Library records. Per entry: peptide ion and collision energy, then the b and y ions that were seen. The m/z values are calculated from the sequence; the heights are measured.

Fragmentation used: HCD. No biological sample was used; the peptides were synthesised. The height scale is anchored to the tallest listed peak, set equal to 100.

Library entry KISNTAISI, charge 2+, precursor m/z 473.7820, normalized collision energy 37
(132.102 68) [y1] (219.134 100) [y2] (242.186 4) [b2] (272.658 2) [b5++]
(329.218 5) [b3] (408.235 2) [b8++] (443.261 5) [b4] (544.309 20) [b5]
(615.346 32) [b6] (728.430 9) [b7] (815.462 2) [b8]

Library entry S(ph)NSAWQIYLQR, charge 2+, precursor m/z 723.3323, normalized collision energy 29
(175.119 31) [y1] (282.049 10) [b2] (303.178 25) [y2] (369.081 11) [b3]
(416.262 27) [y3] (579.325 81) [y4] (692.409 59) [y5] (820.468 86) [y6]
(1006.547 100) [y7] (1077.584 39) [y8] (1164.616 10) [y9]

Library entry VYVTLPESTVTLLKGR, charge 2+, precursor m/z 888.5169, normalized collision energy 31
(232.140 2) [y2] (263.139 32) [b2] (360.235 2) [y3] (362.207 8) [b3]
(463.255 9) [b4] (473.319 2) [y4] (576.339 2) [b5] (586.404 2) [y5]
(600.851 16) [y11++] (657.393 3) [y12++] (687.451 4) [y6] (707.917 1) [y13++]
(757.451 1) [y14++] (786.520 2) [y7] (887.567 3) [y8] (889.467 2) [b8]
(974.599 7) [y9] (1103.642 4) [y10] (1200.695 100) [y11] (1313.779 7) [y12]
(1414.826 10) [y13] (1513.895 3) [y14]

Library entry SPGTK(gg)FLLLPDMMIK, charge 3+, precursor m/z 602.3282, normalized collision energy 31
(147.113 5) [y1] (185.092 5) [b2] (242.114 1) [b3] (260.197 3) [y2]
(343.161 2) [b4] (367.682 29) [y6++] (391.237 3) [y3] (423.229 5) [b7++]
(424.224 5) [y7++] (479.771 6) [b8++] (480.766 1) [y8++] (522.278 8) [y4]
(536.313 1) [b9++] (585.299 4) [b5] (637.305 7) [y5] (732.367 7) [b6]
(734.358 100) [y6] (845.452 20) [b7] (847.442 19) [y7] (958.536 32) [b8]
(960.526 13) [y8] (1071.620 5) [b9] (1073.610 3) [y9]

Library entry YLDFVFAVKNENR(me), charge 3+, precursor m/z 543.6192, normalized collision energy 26
(277.155 9) [b2] (303.178 2) [y2] (392.182 3) [b3] (422.735 2) [y7++]
(496.270 8) [y8++] (545.804 7) [y9++] (546.263 3) [y4] (619.338 12) [y10++]
(674.358 5) [y5] (676.852 100) [y11++] (733.394 25) [y12++] (773.426 4) [y6]
(844.464 4) [y7] (991.532 4) [y8]

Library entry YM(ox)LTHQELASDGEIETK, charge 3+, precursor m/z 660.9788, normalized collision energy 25
(147.113 9) [y1] (248.160 18) [y2] (311.106 23) [b2] (377.203 11) [y3]
(395.681 14) [b6++] (424.190 5) [b3] (439.709 9) [y8++] (460.203 62) [b7++]
(475.227 6) [y9++] (490.287 15) [y4] (516.745 52) [b8++] (525.238 3) [b4]
(531.769 3) [y10++] (552.263 26) [b9++] (595.779 6) [b10++] (596.291 6) [y11++]
(619.330 5) [y5] (653.293 11) [b11++] (660.320 3) [y12++] (662.297 8) [b5]
(676.351 44) [y6] (681.803 3) [b12++] (728.849 9) [y13++] (746.325 5) [b13++]
(779.373 11) [y14++] (790.355 5) [b6] (791.378 35) [y7] (835.915 50) [y15++]
(867.388 2) [b15++] (878.410 100) [y8] (909.433 17) [y16++] (919.398 29) [b7]
(949.447 59) [y9] (1032.482 15) [b8] (1062.531 15) [y10] (1103.519 11) [b9]
(1191.574 5) [y11] (1319.633 2) [y12]

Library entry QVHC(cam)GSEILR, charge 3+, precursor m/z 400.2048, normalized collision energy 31
(175.119 74) [y1] (201.147 4) [y3++] (288.203 100) [y2] (291.626 1) [b5++]
(365.193 12) [b3] (401.287 99) [y3] (417.711 1) [y7++] (486.240 21) [y8++]
(530.330 51) [y4] (582.245 2) [b5] (617.362 26) [y5] (669.277 4) [b6]
(674.383 40) [y6] (798.320 2) [b7] (834.414 39) [y7]

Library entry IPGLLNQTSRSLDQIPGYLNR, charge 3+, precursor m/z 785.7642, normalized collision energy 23
(175.119 3) [y1] (211.144 6) [b2] (268.166 6) [b3] (360.195 19) [y6++]
(381.250 9) [b4] (494.334 6) [b5] (540.812 1) [b10++] (584.328 3) [b11++]
(608.377 1) [b6] (622.331 3) [y5] (640.870 6) [b12++] (698.383 25) [b13++]
(719.383 100) [y6] (736.435 1) [b7] (759.905 3) [y13++] (762.412 58) [b14++]
(810.429 10) [y14++] (818.954 75) [b15++] (832.468 4) [y7] (874.458 6) [y15++]
(931.479 21) [y16++] (960.526 13) [y8] (988.021 22) [y17++] (1044.563 3) [y18++]
(1073.074 25) [y19++] (1075.553 4) [y9] (1121.601 10) [y20++] (1636.902 3) [b15]

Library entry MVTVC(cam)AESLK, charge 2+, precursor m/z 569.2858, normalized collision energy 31
(147.113 3) [y1] (231.116 27) [b2] (260.197 2) [y2] (332.164 10) [b3]
(347.229 9) [y3] (354.173 2) [y6++] (403.707 2) [y7++] (454.231 1) [y8++]
(476.271 5) [y4] (547.309 10) [y5] (707.339 51) [y6] (806.408 25) [y7]
(907.455 100) [y8] (1006.524 14) [y9]